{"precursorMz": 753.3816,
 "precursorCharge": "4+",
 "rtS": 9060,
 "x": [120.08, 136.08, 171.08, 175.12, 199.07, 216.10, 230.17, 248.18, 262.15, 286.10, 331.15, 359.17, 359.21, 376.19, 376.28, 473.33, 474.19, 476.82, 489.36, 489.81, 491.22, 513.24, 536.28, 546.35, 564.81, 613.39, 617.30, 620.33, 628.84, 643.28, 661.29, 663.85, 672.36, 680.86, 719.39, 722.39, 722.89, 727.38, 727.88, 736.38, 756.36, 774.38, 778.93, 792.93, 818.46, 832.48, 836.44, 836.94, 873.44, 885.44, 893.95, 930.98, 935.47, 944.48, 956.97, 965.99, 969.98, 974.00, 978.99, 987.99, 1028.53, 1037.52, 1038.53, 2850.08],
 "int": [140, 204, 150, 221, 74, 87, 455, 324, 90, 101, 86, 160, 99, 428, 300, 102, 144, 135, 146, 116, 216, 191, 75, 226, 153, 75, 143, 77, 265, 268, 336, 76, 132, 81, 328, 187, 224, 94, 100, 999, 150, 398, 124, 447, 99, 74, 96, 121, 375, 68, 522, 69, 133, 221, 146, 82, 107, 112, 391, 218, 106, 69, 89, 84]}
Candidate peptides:
* [+229.1629]-EEEIRELQSQISDTSVVLSM[+15.9949]DNSR, probability 90%
Modified residues: a TMT 6/10/11-plex tag on the N-terminus and oxidation on M20; Elemental formula: C120[13C]4H209N34[15N]O49S; Precursor mass error: +6.9 ppm; Share of listed intensity explained: 61%; Bonds covered: 16 of 23; Species: Homo sapiens; Neutral mass: 3009.497 Da; Peptide ends: one end was not made by the enzyme; Residues whose order the peaks leave open: I4-L7, V17-M20
Ions assigned:
y1: 175.12
y2: 262.15
y3: 376.19
y4: 491.22
b1: 359.21
b3: 617.30
b7^2: 564.81
b8^2: 628.84
b9^2: 672.36
b10^2: 736.38
b11^2: 792.93
b12^2: 836.44
b13^2: 893.95
b14^2: 944.48
b15^2: 987.99
b16^2: 1037.52
y3-17: 359.17
y4-17: 474.19
y6-64: 661.29
y7-64: 774.38
y8-64: 873.44
b8-17^2: 620.33
b10-18^2: 727.38
b10-17^2: 727.88
b13-17^2: 885.44
b14-18^2: 935.47
b15-18^2: 978.99
b16-18^2: 1028.53
internal QS: 216.10
whole tag: 230.17
b12^2 iso1: 836.94

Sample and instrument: In terms of species, the sample is from Homo sapiens. Sample details: material: lung tissue; clinical group: never-smoker lung adenocarcinoma without EGFR or ALK alteration; extract: tryptic peptides, high-pH reversed-phase fraction, global proteome; fraction: 5. The peptides come from proteins digested with trypsin. Acquired on Q Exactive with HCD.